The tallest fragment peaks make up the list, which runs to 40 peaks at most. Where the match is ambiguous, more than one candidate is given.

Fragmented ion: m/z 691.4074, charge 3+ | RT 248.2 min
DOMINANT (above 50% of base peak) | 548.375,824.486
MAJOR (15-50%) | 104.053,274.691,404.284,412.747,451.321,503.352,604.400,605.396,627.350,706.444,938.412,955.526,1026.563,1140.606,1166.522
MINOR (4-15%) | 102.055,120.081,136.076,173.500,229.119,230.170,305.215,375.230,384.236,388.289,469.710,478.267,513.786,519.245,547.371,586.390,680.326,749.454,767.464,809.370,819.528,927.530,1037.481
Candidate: [+304.2071]-VVTYGMANLLTGPK[+304.2071]
How sure: 99%
Precursor mass error: +0.3 ppm
Backbone bonds with an ion: 13 of 13
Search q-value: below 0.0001
Protein: Synaptic vesicle membrane protein VAT-1 homolog (Vat1, Q62465)
Location: 295-308
Taxon: Mus musculus
Order taken from the database: none
Ions assigned: 104.053 immonium M, 136.076 immonium Y, 274.691 y2++, 305.215 whole tag, 404.284 b1, 451.321 y1, 503.352 b2, 548.375 y2, 586.390 b3-H2O, 604.400 b3, 605.396 y3, 706.444 y4, 749.454 b4-H2O, 767.464 b4, 819.528 y5, 824.486 b5, 927.530 a6, 955.526 b6, 1026.563 b7, 1140.606 b8

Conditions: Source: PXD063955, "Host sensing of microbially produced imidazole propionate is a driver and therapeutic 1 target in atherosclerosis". Material from Mus musculus was analysed. Proteins were subjected to digestion with trypsin. Mass spectrometer Orbitrap Fusion, fragmentation HCD.